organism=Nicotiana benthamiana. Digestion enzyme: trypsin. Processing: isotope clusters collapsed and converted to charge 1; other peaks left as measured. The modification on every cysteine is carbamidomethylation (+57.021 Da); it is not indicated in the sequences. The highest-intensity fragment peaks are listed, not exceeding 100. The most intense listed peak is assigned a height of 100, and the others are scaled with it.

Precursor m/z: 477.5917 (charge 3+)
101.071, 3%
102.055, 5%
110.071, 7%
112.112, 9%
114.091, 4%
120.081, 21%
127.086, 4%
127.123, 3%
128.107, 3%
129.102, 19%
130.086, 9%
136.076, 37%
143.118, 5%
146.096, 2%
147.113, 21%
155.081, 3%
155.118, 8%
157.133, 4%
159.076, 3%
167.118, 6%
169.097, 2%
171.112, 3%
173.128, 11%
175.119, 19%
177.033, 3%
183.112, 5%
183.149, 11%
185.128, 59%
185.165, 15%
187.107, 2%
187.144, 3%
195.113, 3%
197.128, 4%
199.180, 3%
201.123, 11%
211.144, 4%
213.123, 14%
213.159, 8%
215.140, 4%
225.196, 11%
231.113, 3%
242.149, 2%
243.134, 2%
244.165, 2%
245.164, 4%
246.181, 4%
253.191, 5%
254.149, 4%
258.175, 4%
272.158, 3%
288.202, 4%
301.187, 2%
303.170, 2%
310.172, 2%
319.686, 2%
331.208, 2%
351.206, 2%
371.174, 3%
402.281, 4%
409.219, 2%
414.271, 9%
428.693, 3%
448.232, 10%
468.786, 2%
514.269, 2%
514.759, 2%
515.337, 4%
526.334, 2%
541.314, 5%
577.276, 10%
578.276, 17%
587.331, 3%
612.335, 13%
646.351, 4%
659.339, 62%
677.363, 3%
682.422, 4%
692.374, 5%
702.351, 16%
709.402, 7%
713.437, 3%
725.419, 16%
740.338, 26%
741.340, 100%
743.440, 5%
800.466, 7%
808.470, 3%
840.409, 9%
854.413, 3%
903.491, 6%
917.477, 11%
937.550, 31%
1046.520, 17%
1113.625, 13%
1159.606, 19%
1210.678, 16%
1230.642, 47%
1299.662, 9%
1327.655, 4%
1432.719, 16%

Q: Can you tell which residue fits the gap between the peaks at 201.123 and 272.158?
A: The observed gap, 71.035, agrees with the residue mass of alanine (A), 71.037.

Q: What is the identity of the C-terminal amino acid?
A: R (arginine).

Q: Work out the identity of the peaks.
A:
- 175.119: y(1) +R
- 515.337: y(4) +ALR
- 258.175: y(4)^2+
- 351.206: y(6)^2+ +AD
- 917.477: y(8) +SE
- 1046.520: y(9) +E
- 1159.606: y(10) +L
- 1230.642: y(11) +A
- 659.339: y(12)^2+ +S
- 201.123: b(2) +IS
- 272.158: b(3) +A
- 514.759: y(9)-H2O^2+
- 1299.662: y(12)-H2O
- 183.112: b(2)-H2O
- 254.149: b(3)-H2O
- 173.128: a(2)
- 244.165: a(3)
- 102.055: imm(E)

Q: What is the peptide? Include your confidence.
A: ISALESEADALRR
Chance of being right: 0.99

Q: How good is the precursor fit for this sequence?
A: The m/z calculates to 477.5914, so the error is +0.5 ppm.